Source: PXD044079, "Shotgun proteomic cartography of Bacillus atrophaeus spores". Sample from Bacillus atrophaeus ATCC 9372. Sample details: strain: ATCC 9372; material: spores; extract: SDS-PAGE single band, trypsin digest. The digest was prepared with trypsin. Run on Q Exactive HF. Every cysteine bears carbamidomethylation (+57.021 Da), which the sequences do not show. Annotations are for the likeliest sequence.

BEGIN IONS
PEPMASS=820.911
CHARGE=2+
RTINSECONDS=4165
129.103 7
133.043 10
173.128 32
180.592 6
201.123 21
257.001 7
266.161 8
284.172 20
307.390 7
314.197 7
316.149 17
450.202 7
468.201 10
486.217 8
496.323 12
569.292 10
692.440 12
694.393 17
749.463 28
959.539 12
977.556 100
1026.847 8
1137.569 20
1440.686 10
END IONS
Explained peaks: y2 284.172 | y4 496.323 | y6 692.440 | y7 749.463 | y9 977.556 | y10 1137.569 | y10^2+ 569.292 | y13 1440.686 | b2 201.123 | b3 316.149 | y1-H2O 129.103 | y2-H2O 266.161 | b5-H2O 486.217 | a2 173.128 | immonium C(cam) 133.043
Ranking: {"SLDSTCPMGPVLVHK": "99%"}
Modified residues: only the fixed ones
Formula: C70H117N19O22S2
Theoretical neutral mass: 1639.8062 Da
Intensity explained: 80%
From protein: Catabolic enzyme (BATR1942_02990, A0ABM5LUX2)
Residues: 197-211
Taxon: Bacillus atrophaeus
Precursor neutral mass: 1639.807 Da
Stretches of unproven order: S1-L2, S4-T5, P7-M8, P10-V11, L12-V13, H14-K15